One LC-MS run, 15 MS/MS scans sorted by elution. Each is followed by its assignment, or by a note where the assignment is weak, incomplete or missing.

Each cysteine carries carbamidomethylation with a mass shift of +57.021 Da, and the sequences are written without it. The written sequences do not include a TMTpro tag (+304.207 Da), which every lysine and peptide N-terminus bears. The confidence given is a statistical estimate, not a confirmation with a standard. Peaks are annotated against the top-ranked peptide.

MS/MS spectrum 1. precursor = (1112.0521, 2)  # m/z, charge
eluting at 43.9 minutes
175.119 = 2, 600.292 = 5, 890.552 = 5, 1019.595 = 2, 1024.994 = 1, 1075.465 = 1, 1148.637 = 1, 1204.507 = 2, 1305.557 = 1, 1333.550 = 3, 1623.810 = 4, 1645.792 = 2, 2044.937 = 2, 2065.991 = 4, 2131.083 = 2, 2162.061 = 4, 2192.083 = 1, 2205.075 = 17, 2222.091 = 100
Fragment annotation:
- 175.119: y1
- 890.552: y4
- 1019.595: y5
- 1148.637: y6
- 1623.810: y10
- 600.292: b3
- 1075.465: b7
- 1204.507: b8
- 1333.550: b9
- 1024.994: b12^2+
- 1305.557: a9
Plausible peptides: {"SADCSVEEEPWKR, carrying a sodium ion in place of a proton (+21.982 Da) at an undetermined site": "40%"}
Neutral mass: 2222.090 Da

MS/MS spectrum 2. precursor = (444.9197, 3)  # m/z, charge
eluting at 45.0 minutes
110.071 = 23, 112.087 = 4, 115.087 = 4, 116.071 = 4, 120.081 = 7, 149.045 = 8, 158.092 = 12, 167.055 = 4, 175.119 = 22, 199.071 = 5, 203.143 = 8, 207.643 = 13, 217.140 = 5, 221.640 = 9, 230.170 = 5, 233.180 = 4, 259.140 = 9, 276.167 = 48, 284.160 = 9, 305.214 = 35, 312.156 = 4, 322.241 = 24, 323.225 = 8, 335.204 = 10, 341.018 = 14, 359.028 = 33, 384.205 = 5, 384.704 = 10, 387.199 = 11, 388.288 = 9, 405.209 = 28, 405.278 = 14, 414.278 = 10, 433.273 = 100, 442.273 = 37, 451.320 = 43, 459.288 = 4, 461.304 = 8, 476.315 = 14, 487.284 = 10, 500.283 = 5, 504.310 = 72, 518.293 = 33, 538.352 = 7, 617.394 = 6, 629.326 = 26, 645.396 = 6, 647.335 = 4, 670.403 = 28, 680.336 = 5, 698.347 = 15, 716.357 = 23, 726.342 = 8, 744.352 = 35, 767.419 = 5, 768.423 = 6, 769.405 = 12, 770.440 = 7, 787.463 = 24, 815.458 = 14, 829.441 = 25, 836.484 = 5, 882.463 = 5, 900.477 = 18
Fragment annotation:
- 175.119: y1
- 276.167: y2
- 405.209: y3
- 518.293: y4
- 647.335: y5
- 716.357: y6
- 829.441: y7
- 900.477: y8
- 433.273: b1
- 504.310: b2
- 617.394: b3
- 815.458: b5
- 158.092: y1-NH3
- 259.140: y2-NH3
- 387.199: y3-H2O
- 500.283: y4-H2O
- 629.326: y5-H2O
- 698.347: y6-H2O
- 882.463: y8-H2O
- 487.284: b2-NH3
- 405.278: a1
- 476.315: a2
- 787.463: a5
- 199.071: S(-h2o)E internal
- 312.156: LS(-h2o)E internal
- 112.087: immonium R-NH3
- 305.214: intact tag
Plausible peptides: {"QALS(-h2o)EIETR": "80%", "QALSE(-h2o)IETR": "10%"}
The site of the modification is ambiguous.
Neutral mass: 1331.737 Da

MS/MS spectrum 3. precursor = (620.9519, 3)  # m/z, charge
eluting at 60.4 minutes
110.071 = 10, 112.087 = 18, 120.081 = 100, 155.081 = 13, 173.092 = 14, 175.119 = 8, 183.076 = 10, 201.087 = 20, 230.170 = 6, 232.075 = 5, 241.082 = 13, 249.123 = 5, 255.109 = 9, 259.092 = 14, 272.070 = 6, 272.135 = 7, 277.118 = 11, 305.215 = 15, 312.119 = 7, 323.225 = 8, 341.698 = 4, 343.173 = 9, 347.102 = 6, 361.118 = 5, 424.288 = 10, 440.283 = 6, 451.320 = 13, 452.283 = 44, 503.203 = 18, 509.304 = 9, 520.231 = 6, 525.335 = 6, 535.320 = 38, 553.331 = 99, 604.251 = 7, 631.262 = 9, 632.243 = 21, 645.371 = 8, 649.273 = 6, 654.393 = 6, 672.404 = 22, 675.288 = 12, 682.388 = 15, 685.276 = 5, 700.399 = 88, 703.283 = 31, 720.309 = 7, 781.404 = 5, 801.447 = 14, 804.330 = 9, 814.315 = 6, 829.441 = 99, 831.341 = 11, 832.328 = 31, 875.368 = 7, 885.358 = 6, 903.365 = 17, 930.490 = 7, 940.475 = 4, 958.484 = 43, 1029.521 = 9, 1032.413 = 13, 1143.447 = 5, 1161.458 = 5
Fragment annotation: none
Plausible peptides: unknown
Neutral mass: 1859.834 Da

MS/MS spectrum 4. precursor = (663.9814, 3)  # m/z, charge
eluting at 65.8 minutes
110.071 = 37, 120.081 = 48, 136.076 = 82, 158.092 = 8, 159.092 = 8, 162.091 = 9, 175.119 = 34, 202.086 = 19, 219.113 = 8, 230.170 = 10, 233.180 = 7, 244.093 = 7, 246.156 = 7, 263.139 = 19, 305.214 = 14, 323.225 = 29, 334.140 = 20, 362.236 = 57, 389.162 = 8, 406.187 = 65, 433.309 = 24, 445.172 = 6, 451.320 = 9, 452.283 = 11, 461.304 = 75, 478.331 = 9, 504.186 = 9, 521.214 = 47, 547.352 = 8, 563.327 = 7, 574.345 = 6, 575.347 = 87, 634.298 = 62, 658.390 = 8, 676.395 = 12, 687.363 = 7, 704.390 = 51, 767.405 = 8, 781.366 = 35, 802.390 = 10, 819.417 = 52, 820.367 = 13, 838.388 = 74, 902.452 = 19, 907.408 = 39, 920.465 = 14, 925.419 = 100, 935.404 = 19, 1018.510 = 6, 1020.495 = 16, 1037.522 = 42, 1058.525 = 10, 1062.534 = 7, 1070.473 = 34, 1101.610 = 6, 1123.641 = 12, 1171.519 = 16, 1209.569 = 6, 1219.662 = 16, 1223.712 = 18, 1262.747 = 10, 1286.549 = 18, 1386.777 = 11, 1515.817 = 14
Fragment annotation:
- 175.119: y1
- 246.156: y2
- 406.187: y3
- 521.214: y4
- 634.298: y5
- 781.366: y6
- 838.388: y7
- 907.408: y8
- 1070.473: y9
- 1171.519: y10
- 1286.549: y11
- 362.236: b1
- 461.304: b2
- 575.347: b3
- 704.390: b4
- 819.417: b5
- 920.465: b6
- 1209.569: b9
- 158.092: y1-NH3
- 389.162: y3-NH3
- 504.186: y4-NH3
- 687.363: b4-NH3
- 802.390: b5-NH3
- 902.452: b6-H2O
- 433.309: a2
- 547.352: a3
- 676.395: a4
- 244.093: NE internal
- 334.140: TYS(-h2o) internal
- 120.081: immonium F
- 136.076: immonium Y
- 305.214: intact tag
Plausible peptides: {"GVNEDTYS(-h2o)GFLDCAR": "85%"}
Elemental formula: C79[13C]7H129N21[15N]2O29S
Bond coverage: 14 of 14
Neutral mass: 1988.922 Da

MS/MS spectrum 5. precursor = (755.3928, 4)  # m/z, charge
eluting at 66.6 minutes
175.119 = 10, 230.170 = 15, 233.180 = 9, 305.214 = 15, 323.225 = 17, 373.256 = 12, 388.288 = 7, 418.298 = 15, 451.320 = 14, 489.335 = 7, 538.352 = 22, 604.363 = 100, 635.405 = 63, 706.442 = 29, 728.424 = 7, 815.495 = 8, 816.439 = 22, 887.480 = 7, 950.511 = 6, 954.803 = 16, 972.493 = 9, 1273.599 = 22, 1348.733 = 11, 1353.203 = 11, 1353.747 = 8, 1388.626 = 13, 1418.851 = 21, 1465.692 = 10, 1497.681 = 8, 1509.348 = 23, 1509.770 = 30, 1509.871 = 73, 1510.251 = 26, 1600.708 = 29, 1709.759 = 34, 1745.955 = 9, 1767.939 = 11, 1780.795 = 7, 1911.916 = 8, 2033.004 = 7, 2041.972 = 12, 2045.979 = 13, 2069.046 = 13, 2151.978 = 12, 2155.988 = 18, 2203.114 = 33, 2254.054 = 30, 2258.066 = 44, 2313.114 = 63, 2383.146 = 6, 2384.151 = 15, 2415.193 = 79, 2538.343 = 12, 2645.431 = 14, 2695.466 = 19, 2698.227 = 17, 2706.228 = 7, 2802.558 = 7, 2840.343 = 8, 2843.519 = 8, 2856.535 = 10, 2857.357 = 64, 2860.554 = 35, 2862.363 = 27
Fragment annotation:
- 451.320: y1
- 538.352: y2
- 635.405: y3
- 706.442: y4
- 950.511: y6
- 1273.599: y8
- 1388.626: y9
- 1600.708: y11
- 2033.004: y12
- 2203.114: y14
- 2415.193: y16
- 418.298: b1
- 489.335: b2
- 604.363: b3
- 816.439: b5
- 887.480: b6
- 1418.851: b8
- 1745.955: b11
- 2069.046: b13
- 2313.114: b15
- 2384.151: b16
- 1509.770: precursor^2+
- 815.495: PDAVK internal
- 305.214: intact tag
Plausible peptides: {"IADPDAVKPDDWDEDAPSK with a sodium ion in place of a proton (+21.982 Da) (unlocalised)": "90%"}
Neutral mass: 3017.542 Da

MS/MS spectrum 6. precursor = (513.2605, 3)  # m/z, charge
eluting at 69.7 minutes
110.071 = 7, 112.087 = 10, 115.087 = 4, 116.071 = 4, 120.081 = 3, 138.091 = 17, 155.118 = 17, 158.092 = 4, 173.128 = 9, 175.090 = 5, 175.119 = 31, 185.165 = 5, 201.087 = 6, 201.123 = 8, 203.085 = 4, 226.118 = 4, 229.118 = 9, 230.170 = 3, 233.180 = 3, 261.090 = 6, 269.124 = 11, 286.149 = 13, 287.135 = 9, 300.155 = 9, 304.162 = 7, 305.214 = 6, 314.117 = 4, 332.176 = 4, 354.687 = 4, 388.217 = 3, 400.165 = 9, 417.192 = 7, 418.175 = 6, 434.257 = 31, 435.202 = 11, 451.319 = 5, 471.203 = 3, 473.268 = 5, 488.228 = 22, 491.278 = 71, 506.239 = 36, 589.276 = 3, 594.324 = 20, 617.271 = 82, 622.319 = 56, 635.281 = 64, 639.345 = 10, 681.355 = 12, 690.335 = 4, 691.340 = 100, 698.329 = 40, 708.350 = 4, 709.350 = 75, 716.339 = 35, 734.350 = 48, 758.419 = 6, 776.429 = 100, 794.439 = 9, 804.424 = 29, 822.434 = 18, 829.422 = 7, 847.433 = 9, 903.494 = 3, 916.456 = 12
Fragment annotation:
- 175.119: y1
- 304.162: y2
- 435.202: y3
- 506.239: y4
- 617.271: y5
- 716.339: y6
- 829.422: y7
- 916.456: y8
- 434.257: b1
- 491.278: b2
- 622.319: b3
- 709.350: b4
- 822.434: b5
- 158.092: y1-NH3
- 286.149: y2-H2O
- 287.135: y2-NH3
- 417.192: y3-H2O
- 418.175: y3-NH3
- 488.228: y4-H2O
- 698.329: y6-H2O
- 473.268: b2-H2O
- 691.340: b4-H2O
- 804.424: b5-H2O
- 903.494: b6-H2O
- 594.324: a3
- 681.355: a4
- 794.439: a5
- 173.128: SI-CO internal
- 175.090: AM-CO internal
- 201.123: SI internal
- 203.085: AM internal
- 261.090: ME internal
- 314.117: E(-h2o)AM internal
- 112.087: immonium R-NH3
- 305.214: intact tag
Plausible peptides: {"EGMSIVE(-h2o)AMER": "40%", "EGMSIVEAME(-h2o)R": "10%"}
The site of the modification is ambiguous.
Neutral mass: 1536.760 Da

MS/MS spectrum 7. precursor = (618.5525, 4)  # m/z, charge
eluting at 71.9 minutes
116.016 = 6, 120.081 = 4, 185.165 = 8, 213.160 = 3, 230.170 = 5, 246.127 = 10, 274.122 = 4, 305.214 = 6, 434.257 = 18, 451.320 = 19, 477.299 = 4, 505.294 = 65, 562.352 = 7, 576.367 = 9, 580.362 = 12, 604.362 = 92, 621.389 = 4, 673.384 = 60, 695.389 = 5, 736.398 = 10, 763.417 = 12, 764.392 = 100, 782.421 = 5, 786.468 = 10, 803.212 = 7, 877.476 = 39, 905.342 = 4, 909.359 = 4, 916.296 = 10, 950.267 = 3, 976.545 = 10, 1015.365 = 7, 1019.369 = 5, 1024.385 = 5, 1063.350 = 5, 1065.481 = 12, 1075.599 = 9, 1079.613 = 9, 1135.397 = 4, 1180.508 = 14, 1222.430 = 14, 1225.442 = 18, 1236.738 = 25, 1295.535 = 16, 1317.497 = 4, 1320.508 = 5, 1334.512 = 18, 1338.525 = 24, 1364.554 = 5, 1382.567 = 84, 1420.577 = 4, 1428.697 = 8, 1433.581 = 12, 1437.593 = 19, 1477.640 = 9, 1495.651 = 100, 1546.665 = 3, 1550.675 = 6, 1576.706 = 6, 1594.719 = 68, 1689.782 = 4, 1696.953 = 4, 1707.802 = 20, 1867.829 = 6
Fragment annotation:
- 451.320: y1
- 580.362: y2
- 695.389: y3
- 782.421: y4
- 1180.508: y7
- 1295.535: y8
- 1382.567: y9
- 1495.651: y10
- 1594.719: y11
- 1707.802: y12
- 1867.829: y13
- 434.257: b1
- 505.294: b2
- 604.362: b3
- 764.392: b4
- 877.476: b5
- 976.545: b6
- 1428.697: b10
- 1689.782: b12
- 562.352: y2-H2O
- 1364.554: y9-H2O
- 1477.640: y10-H2O
- 1576.706: y11-H2O
- 477.299: a2
- 576.367: a3
- 736.398: a4
- 185.165: IV-CO internal
- 213.160: IV internal
- 246.127: CI-CO internal
- 274.122: CI internal
- 305.214: intact tag
Plausible peptides: {"EAVCIVLSDDTCSDEK plus a sodium ion in place of a proton (+21.982 Da), site not determined": "90%"}
Neutral mass: 2470.181 Da

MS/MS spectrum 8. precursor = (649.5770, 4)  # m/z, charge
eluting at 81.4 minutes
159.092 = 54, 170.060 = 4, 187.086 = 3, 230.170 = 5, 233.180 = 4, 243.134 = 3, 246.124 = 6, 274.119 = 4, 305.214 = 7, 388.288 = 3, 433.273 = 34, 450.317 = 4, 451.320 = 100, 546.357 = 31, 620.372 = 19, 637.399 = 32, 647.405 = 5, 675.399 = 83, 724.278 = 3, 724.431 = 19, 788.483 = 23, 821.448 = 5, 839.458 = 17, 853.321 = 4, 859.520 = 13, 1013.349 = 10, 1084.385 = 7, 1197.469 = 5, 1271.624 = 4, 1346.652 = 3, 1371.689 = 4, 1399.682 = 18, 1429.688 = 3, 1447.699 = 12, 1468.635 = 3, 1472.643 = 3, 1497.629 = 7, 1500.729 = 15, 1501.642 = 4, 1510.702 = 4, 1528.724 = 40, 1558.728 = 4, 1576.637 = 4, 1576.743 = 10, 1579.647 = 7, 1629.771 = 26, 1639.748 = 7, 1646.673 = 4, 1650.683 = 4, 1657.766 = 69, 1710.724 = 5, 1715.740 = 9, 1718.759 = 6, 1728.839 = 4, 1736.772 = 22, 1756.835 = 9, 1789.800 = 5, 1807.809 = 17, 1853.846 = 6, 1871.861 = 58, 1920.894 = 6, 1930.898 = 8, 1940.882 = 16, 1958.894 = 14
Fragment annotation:
- 451.320: y1
- 637.399: y2
- 724.431: y3
- 839.458: y4
- 1346.652: y8
- 1447.699: y9
- 1576.743: y10
- 1736.772: y11
- 1807.809: y12
- 1920.894: y13
- 433.273: b1
- 546.357: b2
- 675.399: b3
- 788.483: b4
- 859.520: b5
- 1528.724: b10
- 1657.766: b11
- 1756.835: b12
- 1871.861: b13
- 1958.894: b14
- 620.372: y2-NH3
- 821.448: y4-H2O
- 1429.688: y9-H2O
- 1558.728: y10-H2O
- 1718.759: y11-H2O
- 1789.800: y12-H2O
- 1510.702: b10-H2O
- 1639.748: b11-H2O
- 1853.846: b13-H2O
- 1940.882: b14-H2O
- 647.405: a3
- 1500.729: a10
- 1629.771: a11
- 1728.839: a12
- 1930.898: a14
- 243.134: LE internal
- 246.124: SW-CO internal
- 274.119: SW internal
- 159.092: immonium W
- 305.214: intact tag
Plausible peptides: {"QLELACETQEEVDSWK with a sodium ion in place of a proton (+21.982 Da) (unlocalised)": "90%"}
Neutral mass: 2594.279 Da

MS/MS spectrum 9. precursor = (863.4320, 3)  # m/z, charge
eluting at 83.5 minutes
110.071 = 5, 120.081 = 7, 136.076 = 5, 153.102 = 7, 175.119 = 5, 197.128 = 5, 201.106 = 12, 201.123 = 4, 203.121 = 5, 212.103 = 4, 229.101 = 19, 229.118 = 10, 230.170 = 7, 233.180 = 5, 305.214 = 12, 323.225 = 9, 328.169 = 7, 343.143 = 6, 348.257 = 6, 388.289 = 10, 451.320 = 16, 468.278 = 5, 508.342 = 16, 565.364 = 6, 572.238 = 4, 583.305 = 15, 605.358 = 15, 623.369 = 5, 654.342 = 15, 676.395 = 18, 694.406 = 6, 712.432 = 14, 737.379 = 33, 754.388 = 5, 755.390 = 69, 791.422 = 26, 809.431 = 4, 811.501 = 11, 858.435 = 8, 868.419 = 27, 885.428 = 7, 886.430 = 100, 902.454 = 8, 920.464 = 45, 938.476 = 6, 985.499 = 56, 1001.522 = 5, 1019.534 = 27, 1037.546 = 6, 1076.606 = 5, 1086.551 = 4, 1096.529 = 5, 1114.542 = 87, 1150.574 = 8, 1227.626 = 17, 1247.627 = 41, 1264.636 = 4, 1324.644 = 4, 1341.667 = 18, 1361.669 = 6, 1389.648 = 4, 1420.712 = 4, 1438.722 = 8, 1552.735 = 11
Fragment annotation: none
Plausible peptides: no peptide assigned
Neutral mass: 2587.274 Da

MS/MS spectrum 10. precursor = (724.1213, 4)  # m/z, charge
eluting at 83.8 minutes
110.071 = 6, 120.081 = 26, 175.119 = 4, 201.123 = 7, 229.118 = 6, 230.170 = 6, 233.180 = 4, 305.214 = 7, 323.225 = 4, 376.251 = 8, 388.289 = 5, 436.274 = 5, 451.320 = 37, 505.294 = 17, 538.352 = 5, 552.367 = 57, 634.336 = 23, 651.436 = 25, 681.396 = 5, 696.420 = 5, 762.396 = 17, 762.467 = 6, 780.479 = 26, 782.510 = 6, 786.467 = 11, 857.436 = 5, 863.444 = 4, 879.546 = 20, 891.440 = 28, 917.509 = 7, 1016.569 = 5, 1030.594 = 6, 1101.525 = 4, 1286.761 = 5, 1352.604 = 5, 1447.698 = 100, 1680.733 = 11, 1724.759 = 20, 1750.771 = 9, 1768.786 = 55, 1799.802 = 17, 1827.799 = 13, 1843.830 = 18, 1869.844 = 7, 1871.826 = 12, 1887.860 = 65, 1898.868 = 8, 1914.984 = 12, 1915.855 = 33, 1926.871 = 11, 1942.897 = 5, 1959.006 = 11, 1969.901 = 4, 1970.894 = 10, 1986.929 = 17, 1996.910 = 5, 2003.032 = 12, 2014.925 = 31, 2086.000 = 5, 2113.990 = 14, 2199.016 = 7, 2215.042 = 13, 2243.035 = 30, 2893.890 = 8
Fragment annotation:
- 451.320: y1
- 552.367: y2
- 651.436: y3
- 780.479: y4
- 879.546: y5
- 2003.032: y15
- 376.251: b1
- 505.294: b2
- 634.336: b3
- 762.396: b4
- 891.440: b5
- 1768.786: b13
- 1915.855: b14
- 2014.925: b15
- 2113.990: b16
- 2243.035: b17
- 762.467: y4-H2O
- 1750.771: b13-H2O
- 1996.910: b15-H2O
- 863.444: a5
- 1887.860: a14
- 1986.929: a15
- 2086.000: a16
- 2215.042: a17
- 201.123: VT internal
- 229.118: VE internal
- 120.081: immonium F
- 305.214: intact tag
Plausible peptides: {"AEEQEPELTSTPNFVVEVTK, carrying a calcium ion in place of two protons (+37.947 Da) at an undetermined site": "90%"}
Neutral mass: 2892.456 Da

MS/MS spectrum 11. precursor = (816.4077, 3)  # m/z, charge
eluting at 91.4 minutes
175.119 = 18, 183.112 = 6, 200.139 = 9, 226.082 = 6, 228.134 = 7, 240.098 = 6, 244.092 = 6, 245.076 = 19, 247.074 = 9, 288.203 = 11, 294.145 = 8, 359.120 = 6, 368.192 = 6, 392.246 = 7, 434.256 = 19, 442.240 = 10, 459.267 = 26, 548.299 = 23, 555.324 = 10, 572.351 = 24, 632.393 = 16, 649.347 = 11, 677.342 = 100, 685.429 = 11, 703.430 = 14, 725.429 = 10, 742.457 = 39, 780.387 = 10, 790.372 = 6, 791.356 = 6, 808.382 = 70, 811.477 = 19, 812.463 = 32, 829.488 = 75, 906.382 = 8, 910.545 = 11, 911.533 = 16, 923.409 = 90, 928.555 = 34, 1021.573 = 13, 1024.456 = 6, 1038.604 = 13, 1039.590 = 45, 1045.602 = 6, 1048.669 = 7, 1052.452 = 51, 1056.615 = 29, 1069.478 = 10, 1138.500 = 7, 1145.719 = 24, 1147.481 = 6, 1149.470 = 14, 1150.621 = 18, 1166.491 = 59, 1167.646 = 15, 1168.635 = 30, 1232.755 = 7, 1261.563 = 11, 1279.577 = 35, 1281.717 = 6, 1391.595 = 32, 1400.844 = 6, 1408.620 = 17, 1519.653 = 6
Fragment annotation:
- 175.119: y1
- 288.203: y2
- 459.267: y4
- 572.351: y5
- 685.429: y6
- 742.457: y7
- 829.488: y8
- 928.555: y9
- 1039.590: y10
- 1168.635: y11
- 1281.717: y12
- 434.256: b1
- 548.299: b2
- 677.342: b3
- 808.382: b4
- 923.409: b5
- 1052.452: b6
- 1166.491: b7
- 1279.577: b8
- 1408.620: b9
- 1519.653: b10
- 442.240: y4-NH3
- 555.324: y5-NH3
- 725.429: y7-NH3
- 811.477: y8-H2O
- 812.463: y8-NH3
- 910.545: y9-H2O
- 911.533: y9-NH3
- 1021.573: y10-H2O
- 1150.621: y11-H2O
- 790.372: b4-H2O
- 791.356: b4-NH3
- 906.382: b5-NH3
- 1149.470: b7-NH3
- 1261.563: b8-H2O
- 1391.595: b9-NH3
- 649.347: a3
- 780.387: a4
- 1024.456: a6
- 1138.500: a7
- 200.139: NL-CO internal
- 226.082: NE-H2O internal
- 228.134: NL internal
- 244.092: NE internal
- 245.076: DE internal
- 247.074: MD internal
- 359.120: DEN internal
Plausible peptides: {"ENEMDENLEQ(-nh3)VSGIIGNLR": "65%"}
Neutral mass: 2446.201 Da

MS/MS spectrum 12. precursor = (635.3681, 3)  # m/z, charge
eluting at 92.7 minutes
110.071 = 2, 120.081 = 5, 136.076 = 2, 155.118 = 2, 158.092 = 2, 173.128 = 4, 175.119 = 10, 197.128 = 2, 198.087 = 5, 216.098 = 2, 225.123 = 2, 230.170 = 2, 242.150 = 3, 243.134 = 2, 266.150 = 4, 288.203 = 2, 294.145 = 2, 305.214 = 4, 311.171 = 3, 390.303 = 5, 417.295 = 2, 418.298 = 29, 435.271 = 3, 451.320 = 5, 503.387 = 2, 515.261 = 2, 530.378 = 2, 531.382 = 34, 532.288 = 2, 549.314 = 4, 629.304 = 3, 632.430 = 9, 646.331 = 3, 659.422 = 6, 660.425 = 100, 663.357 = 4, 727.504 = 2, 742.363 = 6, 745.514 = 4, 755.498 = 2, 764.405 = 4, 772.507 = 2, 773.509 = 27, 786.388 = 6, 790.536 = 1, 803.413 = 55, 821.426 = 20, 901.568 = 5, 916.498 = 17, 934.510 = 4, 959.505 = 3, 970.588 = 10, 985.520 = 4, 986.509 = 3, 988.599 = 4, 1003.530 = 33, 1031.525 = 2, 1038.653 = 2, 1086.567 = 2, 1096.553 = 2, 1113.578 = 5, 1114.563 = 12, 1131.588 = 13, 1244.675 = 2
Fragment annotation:
- 175.119: y1
- 288.203: y2
- 435.271: y3
- 549.314: y4
- 663.357: y5
- 803.413: y7
- 916.498: y8
- 1003.530: y9
- 1131.588: y10
- 1244.675: y11
- 418.298: b1
- 531.382: b2
- 660.425: b3
- 773.509: b4
- 901.568: b5
- 988.599: b6
- 158.092: y1-NH3
- 532.288: y4-NH3
- 646.331: y5-NH3
- 786.388: y7-NH3
- 985.520: y9-H2O
- 986.509: y9-NH3
- 1113.578: y10-H2O
- 1114.563: y10-NH3
- 755.498: b4-H2O
- 970.588: b6-H2O
- 390.303: a1
- 503.387: a2
- 632.430: a3
- 745.514: a4
- 198.087: T(-h2o)N internal
- 216.098: QS internal
- 225.123: LE-H2O internal
- 242.150: LQ internal
- 243.134: LE internal
- 120.081: immonium F
- 305.214: intact tag
Plausible peptides: {"LLELQSIGT(-h2o)NNFLR": "55%", "LLELQS(-h2o)IGTNNFLR": "15%"}
The site of the modification is ambiguous.
Neutral mass: 1903.082 Da

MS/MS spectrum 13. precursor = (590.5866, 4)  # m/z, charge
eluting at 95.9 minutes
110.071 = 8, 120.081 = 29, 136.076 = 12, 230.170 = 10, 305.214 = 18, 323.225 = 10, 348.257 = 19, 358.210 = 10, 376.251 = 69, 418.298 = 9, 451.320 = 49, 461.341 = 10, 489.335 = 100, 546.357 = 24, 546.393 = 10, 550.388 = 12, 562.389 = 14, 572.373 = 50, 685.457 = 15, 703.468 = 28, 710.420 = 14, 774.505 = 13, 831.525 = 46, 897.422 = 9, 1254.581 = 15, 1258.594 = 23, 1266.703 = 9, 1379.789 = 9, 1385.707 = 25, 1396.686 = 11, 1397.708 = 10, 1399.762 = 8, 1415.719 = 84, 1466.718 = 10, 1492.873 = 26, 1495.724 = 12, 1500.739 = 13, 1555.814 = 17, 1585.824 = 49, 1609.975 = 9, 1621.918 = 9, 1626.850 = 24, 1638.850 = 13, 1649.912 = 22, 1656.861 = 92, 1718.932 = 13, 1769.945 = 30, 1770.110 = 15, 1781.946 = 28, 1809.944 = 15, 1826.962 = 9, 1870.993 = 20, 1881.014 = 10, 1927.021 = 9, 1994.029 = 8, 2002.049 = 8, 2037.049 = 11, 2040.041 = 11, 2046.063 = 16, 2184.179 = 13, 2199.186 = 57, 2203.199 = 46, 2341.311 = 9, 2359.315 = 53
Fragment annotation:
- 451.320: y1
- 550.388: y2
- 710.420: y3
- 1415.719: y9
- 1585.824: y11
- 1656.861: y12
- 1769.945: y13
- 1870.993: y14
- 376.251: b1
- 489.335: b2
- 703.468: b4
- 774.505: b5
- 831.525: b6
- 1649.912: b13
- 1809.944: b14
- 1397.708: y9-H2O
- 1638.850: y12-H2O
- 572.373: b3-H2O
- 685.457: b4-H2O
- 348.257: a1
- 461.341: a2
- 562.389: a3
- 1621.918: a13
- 1781.946: a14
- 2359.315: precursor
- 305.214: intact tag
Plausible peptides: {"AITIAGIPQSIIECVK and a calcium ion in place of two protons (+37.947 Da), position not fixed by the fragments": "90%"}
Neutral mass: 2358.317 Da

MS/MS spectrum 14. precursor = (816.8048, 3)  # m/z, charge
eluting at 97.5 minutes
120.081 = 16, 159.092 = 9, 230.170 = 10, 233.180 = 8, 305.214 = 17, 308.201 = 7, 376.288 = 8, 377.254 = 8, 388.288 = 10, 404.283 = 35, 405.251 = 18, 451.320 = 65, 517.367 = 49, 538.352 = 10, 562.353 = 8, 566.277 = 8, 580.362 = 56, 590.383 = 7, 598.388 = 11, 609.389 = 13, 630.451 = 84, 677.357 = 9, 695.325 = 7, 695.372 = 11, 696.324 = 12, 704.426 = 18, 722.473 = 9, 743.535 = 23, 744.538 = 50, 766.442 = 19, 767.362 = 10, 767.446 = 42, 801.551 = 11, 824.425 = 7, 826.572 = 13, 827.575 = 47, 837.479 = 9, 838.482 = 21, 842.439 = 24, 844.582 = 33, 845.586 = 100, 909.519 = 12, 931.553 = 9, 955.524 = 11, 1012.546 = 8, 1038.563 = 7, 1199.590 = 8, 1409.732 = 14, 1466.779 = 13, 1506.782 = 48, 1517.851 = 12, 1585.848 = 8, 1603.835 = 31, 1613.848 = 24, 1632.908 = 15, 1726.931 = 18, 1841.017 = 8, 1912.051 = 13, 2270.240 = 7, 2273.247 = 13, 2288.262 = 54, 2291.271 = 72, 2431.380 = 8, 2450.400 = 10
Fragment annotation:
- 451.320: y1
- 538.352: y2
- 609.389: y3
- 722.473: y4
- 1517.851: y11
- 590.383: b3
- 704.426: b4
- 931.553: b6
- 1466.779: b11
- 1613.848: b12
- 1726.931: b13
- 1841.017: y14-H2O
- 1912.051: y15-H2O
- 1585.848: a12
- 120.081: immonium F
- 305.214: intact tag
Plausible peptides: {"TLANLNPESSLFIIASK with a sodium ion in place of a proton (+21.982 Da) (unlocalised)": "90%"}
Neutral mass: 2447.393 Da

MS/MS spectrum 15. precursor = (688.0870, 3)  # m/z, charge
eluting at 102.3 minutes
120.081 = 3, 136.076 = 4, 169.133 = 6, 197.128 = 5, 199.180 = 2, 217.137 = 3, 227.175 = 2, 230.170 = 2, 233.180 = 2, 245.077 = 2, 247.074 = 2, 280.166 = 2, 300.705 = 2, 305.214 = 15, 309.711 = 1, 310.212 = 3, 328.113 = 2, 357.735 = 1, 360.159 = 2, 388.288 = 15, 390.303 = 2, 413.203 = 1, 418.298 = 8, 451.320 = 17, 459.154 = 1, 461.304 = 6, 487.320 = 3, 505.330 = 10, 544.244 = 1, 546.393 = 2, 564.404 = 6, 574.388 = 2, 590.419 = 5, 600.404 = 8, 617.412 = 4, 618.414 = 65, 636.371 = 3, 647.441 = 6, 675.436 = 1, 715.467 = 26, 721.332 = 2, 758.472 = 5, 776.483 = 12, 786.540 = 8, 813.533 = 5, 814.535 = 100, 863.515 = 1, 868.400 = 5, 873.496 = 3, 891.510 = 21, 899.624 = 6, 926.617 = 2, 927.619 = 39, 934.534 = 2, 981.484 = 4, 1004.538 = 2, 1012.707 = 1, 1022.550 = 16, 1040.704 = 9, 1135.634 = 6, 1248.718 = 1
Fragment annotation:
- 451.320: y1
- 564.404: y2
- 647.441: y3
- 776.483: y4
- 891.510: y5
- 1022.550: y6
- 1135.634: y7
- 1248.718: y8
- 418.298: b1
- 505.330: b2
- 618.414: b3
- 715.467: b4
- 814.535: b5
- 927.619: b6
- 1040.704: b7
- 546.393: y2-H2O
- 758.472: y4-H2O
- 873.496: y5-H2O
- 1004.538: y6-H2O
- 487.320: b2-H2O
- 600.404: b3-H2O
- 390.303: a1
- 590.419: a3
- 786.540: a5
- 899.624: a6
- 1012.707: a7
- 169.133: PV-CO internal
- 197.128: PV internal
- 199.180: IL-CO internal
- 227.175: IL internal
- 245.077: DE internal
- 247.074: MD internal
- 310.212: LPV internal
- 328.113: DET(-h2o) internal
- 360.159: LMD internal
- 459.154: MDET(-h2o) internal
- 305.214: intact tag
Plausible peptides: {"ISLPVILMDET(-h2o)LK": "85%"}
Elemental formula: C83[13C]14H166N16[15N]4O25S
Bond coverage: 12 of 12
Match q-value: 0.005
Neutral mass: 2061.239 Da

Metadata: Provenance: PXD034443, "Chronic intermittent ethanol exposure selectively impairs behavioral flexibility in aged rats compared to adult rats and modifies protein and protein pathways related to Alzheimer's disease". Taxonomy: Rattus norvegicus. Digest: trypsin. The instrument in this experiment was Q Exactive HF.